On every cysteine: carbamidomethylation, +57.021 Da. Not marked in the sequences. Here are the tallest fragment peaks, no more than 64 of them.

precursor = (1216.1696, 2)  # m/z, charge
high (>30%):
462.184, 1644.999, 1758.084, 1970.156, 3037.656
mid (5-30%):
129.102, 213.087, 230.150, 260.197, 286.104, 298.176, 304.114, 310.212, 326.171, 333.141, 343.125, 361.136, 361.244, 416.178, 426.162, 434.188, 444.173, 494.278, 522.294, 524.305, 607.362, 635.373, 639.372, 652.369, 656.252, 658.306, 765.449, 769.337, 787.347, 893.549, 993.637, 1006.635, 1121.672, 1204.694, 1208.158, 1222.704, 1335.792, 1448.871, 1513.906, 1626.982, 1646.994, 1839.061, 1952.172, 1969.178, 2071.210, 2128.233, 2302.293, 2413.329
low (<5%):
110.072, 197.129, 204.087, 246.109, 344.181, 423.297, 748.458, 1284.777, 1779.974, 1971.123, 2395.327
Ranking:
#1 [Acetyl]-SSSGTPDLPVLLTDLKIQYTKI - firm, 99%
Modifications: acetylation on the N-terminus | Calculated mass: 2430.3258 Da | Precursor mass error: -0.5 ppm | Source protein: Aldehyde dehydrogenase 1A1 (ALDH1A1, P00352) | Position in protein: 2-23 | Species: Homo sapiens
Peak assignments:
int PV: 197.129
int PD: 213.087
int TK: 230.150
int SGT: 246.109
y2: 260.197
b3-H2O: 286.104
b3: 304.114
int LPV: 310.212
int PDL: 326.171
a4: 333.141
b4-H2O: 343.125
b4: 361.136
y3: 361.244
int LPVL: 423.297
a5: 434.188
b5-H2O: 444.173
b5: 462.184
int PDLPV: 522.294
y4: 524.305
int PDLPVL: 635.373
int PVLLTD: 639.372
y5: 652.369
b7-H2O: 656.252
y6: 765.449
b8-H2O: 769.337
b8: 787.347
y7: 893.549
y8: 1006.635
y10-H2O: 1204.694
y10: 1222.704
y11: 1335.792
y12: 1448.871
y14-H2O: 1626.982
y14: 1644.999
y15: 1758.084
b17: 1779.974
y17: 1970.156
y18: 2071.210
y19: 2128.233
y21: 2302.293

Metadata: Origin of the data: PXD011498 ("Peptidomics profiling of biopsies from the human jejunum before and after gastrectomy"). Sampled organism(s): Homo sapiens. The study asks whether the peptide hormone content of the human jejunum changes after total gastrectomy, which could explain the raised plasma GLP-1 and PYY seen after surgery. Jejunal biopsies taken at surgery were compared with endoscopic biopsies from the same site after surgery, using intact-peptide LC-MS/MS. Conditions of this sample: material: jejunum biopsy tissue; extract: peptides, guanidine HCl homogenate, acetonitrile precipitation, HLB solid phase extraction, reduced and alkylated. The spectra come from peptides that were not subjected to protease digestion. Tandem mass spectra were obtained on Q Exactive.